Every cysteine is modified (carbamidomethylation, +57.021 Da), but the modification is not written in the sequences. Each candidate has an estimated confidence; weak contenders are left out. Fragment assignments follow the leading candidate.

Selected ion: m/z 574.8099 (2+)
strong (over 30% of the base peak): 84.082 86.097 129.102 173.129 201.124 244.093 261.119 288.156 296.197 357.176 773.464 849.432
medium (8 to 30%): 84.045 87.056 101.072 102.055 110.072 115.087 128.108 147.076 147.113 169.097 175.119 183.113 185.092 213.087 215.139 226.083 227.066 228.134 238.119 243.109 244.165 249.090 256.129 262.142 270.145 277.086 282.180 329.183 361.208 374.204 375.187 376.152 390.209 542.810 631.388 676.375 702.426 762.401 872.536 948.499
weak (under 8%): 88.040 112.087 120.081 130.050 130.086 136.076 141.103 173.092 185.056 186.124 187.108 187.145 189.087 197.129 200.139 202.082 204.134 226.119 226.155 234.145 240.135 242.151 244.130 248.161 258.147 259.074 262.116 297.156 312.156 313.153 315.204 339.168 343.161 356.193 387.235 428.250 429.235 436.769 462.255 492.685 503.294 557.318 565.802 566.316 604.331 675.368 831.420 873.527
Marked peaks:
  175.119 y1
  390.209 y4
  503.294 y5
  631.388 y6
  702.426 y7
  773.464 y8
  387.235 y8++
  872.536 y9
  436.769 y9++
  277.086 b2
  376.152 b3
  213.087 b2-CH4SO
  259.074 b2-H2O
  312.156 b3-CH4SO
  249.090 a2
  542.810 prec-CH4SO++
  565.802 prec-H2O++
  84.045 imm E-H2O
  84.082 imm K-NH3
  86.097 imm L/I
  102.055 imm E
  112.087 imm R-NH3
Rank 1: M(ox)EVAAKLSGAR, 0.99
Matched intensity: 26%
Backbone bonds with an ion: 7 of 10
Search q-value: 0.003
Observed mass: 1147.605 Da
Stretches of unproven order: M1-E2, S8-A10

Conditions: For digestion, trypsin was used. The spectra come from Q Exactive HF, and fragmentation was by HCD.